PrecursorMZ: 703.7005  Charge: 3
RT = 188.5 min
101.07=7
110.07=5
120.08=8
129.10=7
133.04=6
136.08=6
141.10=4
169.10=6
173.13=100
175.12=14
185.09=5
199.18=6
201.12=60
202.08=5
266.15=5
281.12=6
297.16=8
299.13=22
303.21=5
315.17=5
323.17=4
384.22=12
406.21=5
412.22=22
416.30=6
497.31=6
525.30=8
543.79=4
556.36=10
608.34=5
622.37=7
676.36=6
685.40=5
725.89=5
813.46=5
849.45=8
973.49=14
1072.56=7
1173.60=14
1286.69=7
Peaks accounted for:
mz,ion
175.12,y1 +R
303.21,y2 +K
416.30,y3 +L
201.12,b2 +SI
556.36,y5-H3PO4
685.40,y6-H3PO4
813.46,y7-H3PO4
973.49,y8-H3PO4
1072.56,y9-H3PO4
1173.60,y10-H3PO4
1286.69,y11-H3PO4
849.45,y15-H3PO4 2+
173.13,a2
185.09,int. PS
202.08,int. SN
281.12,int. PSN-H2O
297.16,int. SNL-H2O
299.13,int. PSN
315.17,int. SNL
412.22,int. LPSN
525.30,int. PSNLL
101.07,Q immonium
133.04,C(cam) immonium
Match: SILPSNLLTVC[+57.0215]QEGT[+79.9663]LKR [99%]
Mods: carbamidomethylation on C11 and phosphorylation on T15
Chemical formula: C87H154N25O31PS
Explained intensity: 77%
Bond coverage: 4 of 17
Organism: Homo sapiens

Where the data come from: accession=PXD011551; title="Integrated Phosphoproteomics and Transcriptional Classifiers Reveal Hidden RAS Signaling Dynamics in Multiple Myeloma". Species of origin: Homo sapiens. Cells lysed in guanidine HCl, trypsin digested, desalted on C18, phosphopeptides enriched by Fe3+-IMAC; nanoLC 3.5 h gradient on C18, Q Exactive Plus, data-dependent HCD, label-free. The sample: health: multiple myeloma; strain: AMO-1; extract: phosphopeptide enrichment (Fe3+-IMAC). Peptides were produced with trypsin as the protease. Instrument used: Q Exactive Plus. Fragmentation used: HCD.